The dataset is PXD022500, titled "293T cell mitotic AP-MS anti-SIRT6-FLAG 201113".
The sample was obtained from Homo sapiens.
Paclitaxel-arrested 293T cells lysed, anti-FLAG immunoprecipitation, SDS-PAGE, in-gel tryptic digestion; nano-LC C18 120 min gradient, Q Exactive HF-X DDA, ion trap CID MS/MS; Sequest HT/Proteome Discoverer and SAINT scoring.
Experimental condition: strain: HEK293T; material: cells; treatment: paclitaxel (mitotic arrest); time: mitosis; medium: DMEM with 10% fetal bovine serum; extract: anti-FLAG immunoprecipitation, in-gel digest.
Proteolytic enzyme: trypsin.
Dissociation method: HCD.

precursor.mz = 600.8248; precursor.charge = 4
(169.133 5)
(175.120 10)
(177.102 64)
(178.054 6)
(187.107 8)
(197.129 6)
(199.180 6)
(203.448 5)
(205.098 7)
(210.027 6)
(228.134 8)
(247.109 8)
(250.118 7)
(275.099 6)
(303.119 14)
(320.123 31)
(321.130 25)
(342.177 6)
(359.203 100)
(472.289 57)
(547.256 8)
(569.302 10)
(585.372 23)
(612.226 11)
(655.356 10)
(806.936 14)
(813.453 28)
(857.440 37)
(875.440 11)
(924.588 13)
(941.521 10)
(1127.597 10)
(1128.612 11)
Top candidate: [+57.0215]-FDVQLKDLEKWQNNLLPSR [0.80]; else FD[+57.0215]VQLKDLEKWQNNLLPSR [0.05]
Taxon: Homo sapiens
Neutral mass: 2399.270 Da
Fragment annotation, assuming the first:
- y1, 175.12
- a1, 177.10
- b1, 205.10
- y4-NH3 2+, 228.13
- b2, 320.12
- y3-NH3, 342.18
- y3, 359.20
- y4, 472.29
- b4, 547.26
- y5, 585.37
- y13 2+, 806.94
- y7, 813.45
- y8, 941.52
- y9, 1127.60